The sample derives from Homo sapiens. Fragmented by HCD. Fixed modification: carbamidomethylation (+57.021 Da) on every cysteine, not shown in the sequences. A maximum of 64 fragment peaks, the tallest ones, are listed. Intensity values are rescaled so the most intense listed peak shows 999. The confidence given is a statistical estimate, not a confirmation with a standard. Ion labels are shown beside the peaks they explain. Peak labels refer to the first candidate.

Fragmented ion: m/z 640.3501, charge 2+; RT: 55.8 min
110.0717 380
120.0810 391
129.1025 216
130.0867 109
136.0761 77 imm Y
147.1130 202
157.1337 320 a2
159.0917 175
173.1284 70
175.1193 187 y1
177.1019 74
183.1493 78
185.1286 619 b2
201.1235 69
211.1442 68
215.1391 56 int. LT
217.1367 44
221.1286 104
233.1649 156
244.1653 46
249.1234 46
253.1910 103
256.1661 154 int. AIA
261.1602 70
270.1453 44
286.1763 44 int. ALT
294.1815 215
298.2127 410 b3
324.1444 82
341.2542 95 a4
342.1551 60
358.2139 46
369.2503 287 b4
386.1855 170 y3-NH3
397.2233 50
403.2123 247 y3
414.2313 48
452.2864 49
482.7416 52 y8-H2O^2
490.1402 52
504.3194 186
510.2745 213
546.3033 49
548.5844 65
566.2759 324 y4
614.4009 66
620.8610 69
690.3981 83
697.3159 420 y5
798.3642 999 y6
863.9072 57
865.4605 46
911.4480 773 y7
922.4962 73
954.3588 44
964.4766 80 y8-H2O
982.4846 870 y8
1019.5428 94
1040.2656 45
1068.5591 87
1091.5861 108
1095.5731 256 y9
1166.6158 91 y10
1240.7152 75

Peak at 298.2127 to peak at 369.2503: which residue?
The distance between the peaks is 71.0376, which fits the residue mass of alanine (A), 71.0371.

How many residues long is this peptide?
Length: 11 residues.

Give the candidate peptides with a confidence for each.
LAIALTMYPMR
Match confidence: 0.99
Lower-ranked matches: none close

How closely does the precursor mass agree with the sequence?
The error is +2.2 ppm relative to the theoretical m/z of 640.3487.